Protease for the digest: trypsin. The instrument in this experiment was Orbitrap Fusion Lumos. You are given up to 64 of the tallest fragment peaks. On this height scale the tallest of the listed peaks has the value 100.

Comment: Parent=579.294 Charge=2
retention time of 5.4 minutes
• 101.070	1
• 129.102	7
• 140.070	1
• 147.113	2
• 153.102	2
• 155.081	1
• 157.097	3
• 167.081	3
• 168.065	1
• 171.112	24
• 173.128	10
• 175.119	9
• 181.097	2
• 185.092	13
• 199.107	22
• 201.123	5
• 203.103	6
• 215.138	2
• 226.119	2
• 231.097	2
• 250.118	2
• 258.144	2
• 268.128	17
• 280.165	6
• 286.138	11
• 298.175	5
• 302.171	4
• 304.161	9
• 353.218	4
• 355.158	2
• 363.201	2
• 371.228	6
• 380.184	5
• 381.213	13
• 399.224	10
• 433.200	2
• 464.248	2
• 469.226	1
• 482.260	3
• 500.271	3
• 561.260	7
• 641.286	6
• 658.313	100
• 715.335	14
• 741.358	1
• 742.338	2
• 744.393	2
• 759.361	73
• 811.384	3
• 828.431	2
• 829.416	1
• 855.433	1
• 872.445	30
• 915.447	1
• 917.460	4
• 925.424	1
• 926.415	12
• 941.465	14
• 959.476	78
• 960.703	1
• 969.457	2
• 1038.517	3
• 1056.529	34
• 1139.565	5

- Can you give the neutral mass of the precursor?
  Neutral mass: 1156.573 Da; formula: (m/z − 1.00728) × 2.

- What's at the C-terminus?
  That is arginine (R).

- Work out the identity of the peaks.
  658.313: y5; 959.476: y8; 759.361: y6; 1056.529: y9; 872.445: y7; 171.112: a2; 199.107: b2; 268.128: b3-H2O; 941.465: y8-H2O; 381.213: b4-H2O; 185.092: int(PS); 286.138: b3; 173.128: int(SI-CO); 399.224: b4; 175.119: y1; 304.161: y2; 561.260: y4; 371.228: a4; 280.165: int(PSI-H2O); 641.286: y5-NH3; 298.175: int(PSI); 380.184: y6^2+; 201.123: int(SI); 302.171: int(SIT); 500.271: b5; 157.097: int(PS-CO); 1038.517: y9-H2O; 167.081: int(PS-H2O); 482.260: b5-H2O; 742.338: y6-NH3; 215.138: int(IT); 258.144: a3; 355.158: int(PQE); 181.097: b2-H2O; 226.119: int(PQ); 433.200: y3; 101.070: imm. Q; 741.358: y6-H2O

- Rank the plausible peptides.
  TPSITPQEER
Estimated probability: 99%
Alternatives: -